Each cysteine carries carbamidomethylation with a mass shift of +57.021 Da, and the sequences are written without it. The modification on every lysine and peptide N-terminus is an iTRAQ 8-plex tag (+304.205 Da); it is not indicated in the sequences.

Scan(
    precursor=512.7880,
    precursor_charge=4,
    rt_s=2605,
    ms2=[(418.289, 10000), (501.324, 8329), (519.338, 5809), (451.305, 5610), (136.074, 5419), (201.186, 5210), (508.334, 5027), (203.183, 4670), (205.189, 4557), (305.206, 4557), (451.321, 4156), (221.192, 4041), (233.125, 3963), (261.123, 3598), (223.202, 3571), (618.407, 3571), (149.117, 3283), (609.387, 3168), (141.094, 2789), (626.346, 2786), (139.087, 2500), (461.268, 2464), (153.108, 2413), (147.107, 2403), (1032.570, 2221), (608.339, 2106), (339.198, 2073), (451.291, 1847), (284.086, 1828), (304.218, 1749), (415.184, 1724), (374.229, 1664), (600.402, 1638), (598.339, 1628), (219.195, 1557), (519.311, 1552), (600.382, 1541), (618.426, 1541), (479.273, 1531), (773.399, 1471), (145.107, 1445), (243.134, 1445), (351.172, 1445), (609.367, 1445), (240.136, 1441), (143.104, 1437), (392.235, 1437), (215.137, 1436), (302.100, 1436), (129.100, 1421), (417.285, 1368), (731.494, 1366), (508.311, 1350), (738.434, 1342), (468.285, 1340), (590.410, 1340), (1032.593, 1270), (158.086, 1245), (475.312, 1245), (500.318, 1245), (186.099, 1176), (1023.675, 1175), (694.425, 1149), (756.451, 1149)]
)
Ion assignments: 451.321 y1, 508.334 y2, 609.387 y3, 756.451 y4, 418.289 b1, 519.338 b2, 618.407 b3, 731.494 b4, 1032.593 b7, 738.434 y4-18, 501.324 b2-18, 600.402 b3-18, 590.410 a3, 136.074 Y immonium
Leading candidate: LTVLEGDPYFTGK (confident, 99%)
Cleavages seen: 9 of 12; Species: Felis catus; Precursor neutral mass: 2047.123 Da; Residues the ladder does not order: E5-D7, P8-Y9

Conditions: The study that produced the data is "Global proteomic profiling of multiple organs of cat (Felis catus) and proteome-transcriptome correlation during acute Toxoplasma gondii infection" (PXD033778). Sample species: Felis catus. Recorded for this sample: time: 7 days post-infection. The proteins underwent trypsin digestion. Which instrument? TripleTOF 5600.